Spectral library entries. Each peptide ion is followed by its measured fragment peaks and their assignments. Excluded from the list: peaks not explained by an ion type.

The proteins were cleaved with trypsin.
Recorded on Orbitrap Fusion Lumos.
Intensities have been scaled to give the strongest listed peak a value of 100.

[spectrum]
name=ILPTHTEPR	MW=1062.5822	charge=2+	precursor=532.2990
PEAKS
102.055 : 1.8 "immonium E"
110.071 : 5.6 "immonium H"
171.112 : 3.2 "int. PT-CO"
175.119 : 6.5 "y1"
199.107 : 2.5 "int. PT"
199.180 : 18.5 "a2"
227.175 : 5.4 "b2"
239.112 : 2.2 "int. TH"
272.171 : 25.3 "y2"
401.212 : 2.0 "y3"
502.262 : 11.2 "y4"
566.258 : 6.1 "int. PTHTE"
621.311 : 8.1 "y5-H2O"
639.320 : 35.6 "y5"
722.359 : 4.8 "y6-H2O"
740.370 : 10.2 "y6"
819.412 : 7.7 "y7-H2O"
837.420 : 100.0 "y7"
950.506 : 7.4 "y8"
Probability correct: 99%